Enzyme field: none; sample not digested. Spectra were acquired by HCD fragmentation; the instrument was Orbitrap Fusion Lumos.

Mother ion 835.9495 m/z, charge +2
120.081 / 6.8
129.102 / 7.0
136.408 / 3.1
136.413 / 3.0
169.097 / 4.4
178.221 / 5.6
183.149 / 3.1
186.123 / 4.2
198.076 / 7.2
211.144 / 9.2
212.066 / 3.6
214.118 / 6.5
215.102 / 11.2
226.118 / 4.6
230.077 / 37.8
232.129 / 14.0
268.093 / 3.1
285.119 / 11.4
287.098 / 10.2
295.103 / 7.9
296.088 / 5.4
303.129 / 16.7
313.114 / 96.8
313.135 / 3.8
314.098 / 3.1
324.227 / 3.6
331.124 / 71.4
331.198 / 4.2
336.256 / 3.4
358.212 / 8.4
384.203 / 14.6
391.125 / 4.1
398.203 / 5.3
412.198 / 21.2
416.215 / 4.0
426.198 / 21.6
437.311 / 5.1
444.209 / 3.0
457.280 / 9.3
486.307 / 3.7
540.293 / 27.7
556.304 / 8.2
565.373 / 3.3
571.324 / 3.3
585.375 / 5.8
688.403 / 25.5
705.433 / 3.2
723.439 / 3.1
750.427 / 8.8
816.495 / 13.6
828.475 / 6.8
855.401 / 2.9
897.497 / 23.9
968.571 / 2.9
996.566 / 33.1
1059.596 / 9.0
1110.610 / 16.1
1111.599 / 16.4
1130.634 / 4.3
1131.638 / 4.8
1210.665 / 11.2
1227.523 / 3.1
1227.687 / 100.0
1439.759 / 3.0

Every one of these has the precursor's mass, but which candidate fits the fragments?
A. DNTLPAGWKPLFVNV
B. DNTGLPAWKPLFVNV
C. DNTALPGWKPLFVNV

Answer: A (DNTLPAGWKPLFVNV).

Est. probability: 0.99
Peak assignments: immonium F at 120.081 | internal PA at 169.097 | internal LP-CO at 183.149 | internal LP at 211.144 | b_2-H2O at 212.066 | y_2-H2O at 214.118 | y_2-NH3 at 215.102 | internal PAG at 226.118 | b_2 at 230.077 | y_2 at 232.129 | a_3 at 303.129 | b_3-H2O at 313.114 | b_3-NH3 at 314.098 | b_3 at 331.124 | y_3 at 331.198 | internal PLF at 358.212 | internal PAGW at 412.198 | a_4 at 416.215 | b_4-H2O at 426.198 | b_4 at 444.209 | internal PLFV at 457.280 | internal KPLF at 486.307 | internal PAGWK at 540.293 | internal PLFVN at 571.324 | y_6 at 688.403 | y_7 at 816.495 | b_8 at 855.401 | y_9 at 1059.596 | y_10 at 1130.634 | y_10 M+1 at 1131.638 | y_11-NH3 at 1210.665 | y_11 at 1227.687 | b_13 at 1439.759